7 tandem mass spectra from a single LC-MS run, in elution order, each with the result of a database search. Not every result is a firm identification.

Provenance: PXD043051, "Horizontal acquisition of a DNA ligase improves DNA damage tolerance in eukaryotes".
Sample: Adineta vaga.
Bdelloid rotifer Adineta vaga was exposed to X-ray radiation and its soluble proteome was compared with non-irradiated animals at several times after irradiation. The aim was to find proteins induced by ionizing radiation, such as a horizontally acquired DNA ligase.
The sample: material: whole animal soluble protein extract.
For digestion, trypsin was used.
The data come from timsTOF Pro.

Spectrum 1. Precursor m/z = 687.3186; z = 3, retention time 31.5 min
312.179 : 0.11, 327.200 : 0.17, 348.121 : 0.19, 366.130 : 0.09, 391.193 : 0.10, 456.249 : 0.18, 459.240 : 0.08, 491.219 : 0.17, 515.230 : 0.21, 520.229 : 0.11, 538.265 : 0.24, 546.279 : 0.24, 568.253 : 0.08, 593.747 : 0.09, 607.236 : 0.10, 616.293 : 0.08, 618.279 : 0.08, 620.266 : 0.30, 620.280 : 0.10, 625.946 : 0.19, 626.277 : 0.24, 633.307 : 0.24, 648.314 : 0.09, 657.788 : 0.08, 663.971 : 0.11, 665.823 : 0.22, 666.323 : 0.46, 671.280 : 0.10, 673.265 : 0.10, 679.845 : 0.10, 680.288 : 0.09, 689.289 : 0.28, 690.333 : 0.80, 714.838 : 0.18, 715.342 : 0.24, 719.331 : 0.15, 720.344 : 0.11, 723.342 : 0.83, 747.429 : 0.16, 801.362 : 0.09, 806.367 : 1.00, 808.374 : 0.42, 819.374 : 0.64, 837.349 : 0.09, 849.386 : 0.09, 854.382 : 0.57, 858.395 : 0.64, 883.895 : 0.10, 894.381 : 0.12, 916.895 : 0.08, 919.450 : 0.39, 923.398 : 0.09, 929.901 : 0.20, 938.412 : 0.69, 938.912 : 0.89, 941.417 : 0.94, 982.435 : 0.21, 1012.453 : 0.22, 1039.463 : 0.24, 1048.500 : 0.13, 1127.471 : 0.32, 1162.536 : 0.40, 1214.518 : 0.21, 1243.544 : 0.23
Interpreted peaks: 312.179 -> y2, 459.240 -> y3, 546.279 -> y4, 633.307 -> y5, 690.333 -> y6, 819.374 -> y7, 982.435 -> y8, 1039.463 -> y9, 520.229 -> y9++, 1243.544 -> y11, 714.838 -> y12++, 858.395 -> y15++, 938.412 -> y16++, 625.946 -> y16+++, 801.362 -> b15++, 616.293 -> y5-NH3, 849.386 -> y15-H2O++, 929.901 -> y16-NH3++, 626.277 -> y16+++ 13C, 715.342 -> y12++ 13C, 938.912 -> y16++ 13C
Peptide call: ALC[+57.0215]TGEK[+57.0215]GFGYEGSSFHR
Confidence: moderate
Neutral mass: 2058.934 Da

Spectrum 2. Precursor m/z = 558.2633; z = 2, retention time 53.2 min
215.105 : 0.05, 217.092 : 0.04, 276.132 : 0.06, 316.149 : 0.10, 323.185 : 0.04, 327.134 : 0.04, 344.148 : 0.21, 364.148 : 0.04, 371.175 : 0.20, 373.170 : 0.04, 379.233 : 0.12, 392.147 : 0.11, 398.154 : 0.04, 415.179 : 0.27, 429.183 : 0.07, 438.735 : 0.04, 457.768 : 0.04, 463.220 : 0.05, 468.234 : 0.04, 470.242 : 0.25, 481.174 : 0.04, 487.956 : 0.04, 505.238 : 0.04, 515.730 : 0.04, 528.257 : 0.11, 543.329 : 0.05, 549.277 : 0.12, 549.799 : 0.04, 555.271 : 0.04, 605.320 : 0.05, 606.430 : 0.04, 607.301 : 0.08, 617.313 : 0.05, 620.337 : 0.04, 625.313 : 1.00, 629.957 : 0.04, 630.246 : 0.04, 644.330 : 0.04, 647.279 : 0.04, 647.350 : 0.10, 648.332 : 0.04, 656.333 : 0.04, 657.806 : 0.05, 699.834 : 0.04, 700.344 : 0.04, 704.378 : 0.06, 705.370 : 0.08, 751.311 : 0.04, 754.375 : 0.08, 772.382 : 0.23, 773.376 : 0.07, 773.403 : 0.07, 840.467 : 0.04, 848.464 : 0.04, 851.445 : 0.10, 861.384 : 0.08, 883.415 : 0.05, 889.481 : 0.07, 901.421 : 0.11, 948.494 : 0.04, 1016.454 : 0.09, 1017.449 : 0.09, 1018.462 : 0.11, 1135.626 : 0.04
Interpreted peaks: 415.179 -> y3, 528.257 -> y4, 625.313 -> y5, 772.382 -> y6, 901.421 -> y7, 1016.454 -> y8, 215.105 -> b2, 344.148 -> b3, 861.384 -> b7, 883.415 -> y7-H2O, 316.149 -> a3, 371.175 -> int PLC[+57.0215], 392.147 -> int DEF, 470.242 -> int PLC[+57.0215]V, 1017.449 -> y8 13C
Peptide call: VDEFPLC[+57.0215]VH
Confidence: very strong
Bond coverage: 7 of 8; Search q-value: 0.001; Neutral mass: 1114.512 Da

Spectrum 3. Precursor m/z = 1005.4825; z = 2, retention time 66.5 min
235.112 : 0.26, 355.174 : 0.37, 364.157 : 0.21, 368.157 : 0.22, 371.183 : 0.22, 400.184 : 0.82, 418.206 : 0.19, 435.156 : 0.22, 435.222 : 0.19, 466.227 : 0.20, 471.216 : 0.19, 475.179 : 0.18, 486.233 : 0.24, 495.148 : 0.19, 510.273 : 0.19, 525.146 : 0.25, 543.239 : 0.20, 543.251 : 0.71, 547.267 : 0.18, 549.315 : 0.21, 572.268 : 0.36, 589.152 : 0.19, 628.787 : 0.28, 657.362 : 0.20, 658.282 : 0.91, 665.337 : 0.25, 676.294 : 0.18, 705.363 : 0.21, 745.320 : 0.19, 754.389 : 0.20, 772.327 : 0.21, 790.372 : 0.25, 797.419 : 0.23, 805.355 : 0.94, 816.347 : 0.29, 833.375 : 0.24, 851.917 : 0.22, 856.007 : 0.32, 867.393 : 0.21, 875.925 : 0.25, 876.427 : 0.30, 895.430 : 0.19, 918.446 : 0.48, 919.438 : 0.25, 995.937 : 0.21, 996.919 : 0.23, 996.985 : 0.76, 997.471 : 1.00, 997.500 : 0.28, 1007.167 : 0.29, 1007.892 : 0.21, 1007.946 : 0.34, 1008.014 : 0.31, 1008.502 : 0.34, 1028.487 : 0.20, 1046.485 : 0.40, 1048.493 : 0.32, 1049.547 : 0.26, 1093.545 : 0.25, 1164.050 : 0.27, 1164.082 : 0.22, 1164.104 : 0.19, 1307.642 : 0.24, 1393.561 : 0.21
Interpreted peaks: 486.233 -> y4, 543.251 -> y5, 658.282 -> y6, 805.355 -> y7, 918.446 -> y8, 1046.485 -> y9, 875.925 -> y16++, 1028.487 -> y9-H2O, 400.184 -> b5-H2O, 833.375 -> b9-H2O, 996.985 -> precursor-NH3++, 435.156 -> int FN[+0.9840]GD, 876.427 -> y16++ 13C
Peptide call: GTTGTQASFLQLFN[+0.9840]GDHSK
Confidence: strong
Bond coverage: 7 of 18; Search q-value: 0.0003; Neutral mass: 2008.950 Da

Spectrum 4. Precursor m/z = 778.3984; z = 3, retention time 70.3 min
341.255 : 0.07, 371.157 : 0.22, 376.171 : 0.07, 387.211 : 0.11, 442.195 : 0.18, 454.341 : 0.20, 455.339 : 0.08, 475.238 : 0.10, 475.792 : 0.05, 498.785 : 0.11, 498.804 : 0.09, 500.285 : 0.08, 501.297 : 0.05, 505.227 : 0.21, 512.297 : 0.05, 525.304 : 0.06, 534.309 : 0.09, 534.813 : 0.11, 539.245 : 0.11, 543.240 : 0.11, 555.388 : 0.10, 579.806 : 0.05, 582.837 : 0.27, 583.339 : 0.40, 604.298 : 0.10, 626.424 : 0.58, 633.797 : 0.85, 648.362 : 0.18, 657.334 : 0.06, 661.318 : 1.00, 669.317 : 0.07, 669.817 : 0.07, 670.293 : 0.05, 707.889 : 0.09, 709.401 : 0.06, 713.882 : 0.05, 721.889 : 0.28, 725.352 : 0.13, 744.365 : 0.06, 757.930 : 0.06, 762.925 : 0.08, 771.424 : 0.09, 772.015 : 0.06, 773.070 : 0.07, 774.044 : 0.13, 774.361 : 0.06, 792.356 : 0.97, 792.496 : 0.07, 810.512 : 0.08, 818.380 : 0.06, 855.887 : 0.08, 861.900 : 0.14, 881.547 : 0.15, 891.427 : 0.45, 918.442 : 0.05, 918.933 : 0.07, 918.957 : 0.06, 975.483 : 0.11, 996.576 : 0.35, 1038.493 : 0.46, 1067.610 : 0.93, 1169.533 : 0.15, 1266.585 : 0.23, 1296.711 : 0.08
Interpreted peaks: 505.227 -> y4, 604.298 -> y5, 661.318 -> y6, 792.356 -> y7, 891.427 -> y8, 1038.493 -> y9, 1169.533 -> y10, 1266.585 -> y11, 633.797 -> y11++, 669.317 -> y12++, 341.255 -> b3, 454.341 -> b4, 555.388 -> b5, 626.424 -> b6, 810.512 -> b8, 881.547 -> b9, 996.576 -> b10, 498.785 -> b10++, 1067.610 -> b11, 534.309 -> b11++, 582.837 -> b12++, 648.362 -> b13++, 721.889 -> b14++, 771.424 -> b15++, 792.496 -> b8-H2O, 525.304 -> b11-H2O++, 371.157 -> int PSAD, 376.171 -> int PMF, 442.195 -> int PSADA, 475.238 -> int PMFV, 539.245 -> int PSADAP, 534.813 -> b11++ 13C, 669.817 -> y12++ 13C
Peptide call: K[+14.0157]VVITAPSADAPMFVMGVNEDK
Confidence: strong
Bond coverage: 15 of 21; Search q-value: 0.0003; Neutral mass: 2332.173 Da

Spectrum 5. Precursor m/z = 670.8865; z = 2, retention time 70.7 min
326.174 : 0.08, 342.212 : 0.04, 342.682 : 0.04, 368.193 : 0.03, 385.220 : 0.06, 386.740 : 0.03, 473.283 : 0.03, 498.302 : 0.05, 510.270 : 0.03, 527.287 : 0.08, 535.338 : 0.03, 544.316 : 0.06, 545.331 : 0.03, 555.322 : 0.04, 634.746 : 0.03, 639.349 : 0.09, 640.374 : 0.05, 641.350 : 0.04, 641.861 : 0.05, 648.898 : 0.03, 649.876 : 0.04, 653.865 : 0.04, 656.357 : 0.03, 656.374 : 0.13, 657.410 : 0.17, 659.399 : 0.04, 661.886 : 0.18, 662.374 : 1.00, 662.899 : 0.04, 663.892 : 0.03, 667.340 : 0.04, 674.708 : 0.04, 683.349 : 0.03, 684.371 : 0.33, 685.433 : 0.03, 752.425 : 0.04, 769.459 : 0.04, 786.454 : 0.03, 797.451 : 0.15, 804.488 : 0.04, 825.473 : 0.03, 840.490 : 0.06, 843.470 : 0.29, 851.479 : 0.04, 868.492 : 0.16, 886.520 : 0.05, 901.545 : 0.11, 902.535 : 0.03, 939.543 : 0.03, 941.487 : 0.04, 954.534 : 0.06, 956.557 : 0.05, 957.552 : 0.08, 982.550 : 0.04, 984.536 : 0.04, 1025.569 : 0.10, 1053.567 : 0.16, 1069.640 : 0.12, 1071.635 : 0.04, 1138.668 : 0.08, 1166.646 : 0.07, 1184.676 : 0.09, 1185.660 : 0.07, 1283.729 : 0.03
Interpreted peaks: nothing assigned
Peptide call: unassigned
Neutral mass: 1339.758 Da

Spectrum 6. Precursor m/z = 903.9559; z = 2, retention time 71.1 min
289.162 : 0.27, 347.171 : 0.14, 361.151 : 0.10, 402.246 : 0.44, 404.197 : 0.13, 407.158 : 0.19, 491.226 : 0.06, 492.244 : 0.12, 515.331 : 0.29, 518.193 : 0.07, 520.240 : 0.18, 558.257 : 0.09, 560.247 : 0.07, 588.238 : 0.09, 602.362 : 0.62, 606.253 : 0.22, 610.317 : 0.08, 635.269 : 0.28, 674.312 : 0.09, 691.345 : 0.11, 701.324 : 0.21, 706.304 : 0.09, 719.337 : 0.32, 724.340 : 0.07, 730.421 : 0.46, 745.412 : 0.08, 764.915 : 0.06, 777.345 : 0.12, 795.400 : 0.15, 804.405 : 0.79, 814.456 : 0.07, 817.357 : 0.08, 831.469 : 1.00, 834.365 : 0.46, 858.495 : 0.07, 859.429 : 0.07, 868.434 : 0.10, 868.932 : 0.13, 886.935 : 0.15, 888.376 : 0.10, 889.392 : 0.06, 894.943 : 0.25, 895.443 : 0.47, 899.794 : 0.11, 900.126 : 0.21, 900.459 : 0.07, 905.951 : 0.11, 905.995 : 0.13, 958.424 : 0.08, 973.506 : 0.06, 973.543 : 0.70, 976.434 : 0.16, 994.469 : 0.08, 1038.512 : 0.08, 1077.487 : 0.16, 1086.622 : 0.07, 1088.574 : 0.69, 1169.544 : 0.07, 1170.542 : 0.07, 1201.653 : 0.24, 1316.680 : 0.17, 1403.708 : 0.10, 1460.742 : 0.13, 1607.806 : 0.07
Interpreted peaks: 289.162 -> y2, 402.246 -> y3, 515.331 -> y4, 602.362 -> y5, 730.421 -> y6, 831.469 -> y7, 973.543 -> y9, 1088.574 -> y10, 1201.653 -> y11, 1316.680 -> y12, 1403.708 -> y13, 1460.742 -> y14, 1607.806 -> y15, 804.405 -> y15++, 868.434 -> y16++, 347.171 -> b3, 404.197 -> b4, 491.226 -> b5, 606.253 -> b6, 719.337 -> b7, 834.365 -> b8, 976.434 -> b10, 1077.487 -> b11, 795.400 -> y15-H2O++, 859.429 -> y16-H2O++, 588.238 -> b6-H2O, 701.324 -> b7-H2O, 888.376 -> b9-NH3, 958.424 -> b10-H2O, 691.345 -> a7, 894.943 -> precursor-H2O++, 895.443 -> precursor-NH3++, 407.158 -> int FGSD, 868.932 -> y16++ 13C
Peptide call: AQFGSDLDAATQSLLNR
Confidence: very strong
Bond coverage: 14 of 16; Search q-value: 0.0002; Neutral mass: 1805.897 Da

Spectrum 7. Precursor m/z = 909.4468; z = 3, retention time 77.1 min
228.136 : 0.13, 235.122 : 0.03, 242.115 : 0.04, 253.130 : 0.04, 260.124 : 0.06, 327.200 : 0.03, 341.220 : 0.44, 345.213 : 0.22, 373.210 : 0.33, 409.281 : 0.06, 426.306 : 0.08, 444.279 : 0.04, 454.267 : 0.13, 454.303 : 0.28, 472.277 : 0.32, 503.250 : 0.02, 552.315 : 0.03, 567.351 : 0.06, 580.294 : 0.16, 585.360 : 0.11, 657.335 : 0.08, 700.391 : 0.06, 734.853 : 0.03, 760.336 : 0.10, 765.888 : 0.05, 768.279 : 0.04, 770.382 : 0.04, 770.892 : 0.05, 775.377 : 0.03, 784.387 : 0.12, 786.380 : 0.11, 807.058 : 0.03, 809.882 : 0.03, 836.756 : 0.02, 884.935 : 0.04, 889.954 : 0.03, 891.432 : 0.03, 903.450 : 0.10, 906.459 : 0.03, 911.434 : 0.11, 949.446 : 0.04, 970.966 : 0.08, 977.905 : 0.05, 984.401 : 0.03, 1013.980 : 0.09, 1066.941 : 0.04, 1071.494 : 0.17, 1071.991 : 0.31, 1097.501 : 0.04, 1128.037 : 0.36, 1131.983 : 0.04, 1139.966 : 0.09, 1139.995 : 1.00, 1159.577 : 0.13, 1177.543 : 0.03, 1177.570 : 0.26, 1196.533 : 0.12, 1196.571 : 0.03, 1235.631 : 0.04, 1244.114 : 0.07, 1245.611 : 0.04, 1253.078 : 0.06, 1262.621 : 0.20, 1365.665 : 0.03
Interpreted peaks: 253.130 -> y2, 657.335 -> y6, 786.380 -> y7, 949.446 -> y8, 1159.577 -> y10, 580.294 -> y10++, 1013.980 -> y19++, 1071.494 -> y20++, 1128.037 -> y21++, 1177.570 -> y22++, 1262.621 -> y24++, 260.124 -> b3, 373.210 -> b4, 472.277 -> b5, 585.360 -> b6, 700.391 -> b7, 734.853 -> b15++, 784.387 -> b16++, 242.115 -> b3-H2O, 454.267 -> b5-H2O, 567.351 -> b6-H2O, 775.377 -> b16-H2O++, 345.213 -> a4, 444.279 -> a5, 903.450 -> precursor-H2O+++, 503.250 -> int PIYE, 1071.991 -> y20++ 13C
Peptide call: TTGIVLDSGDGVTHDVPIYEGYALPH
Confidence: strong
Bond coverage: 12 of 25; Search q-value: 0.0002; Neutral mass: 2725.319 Da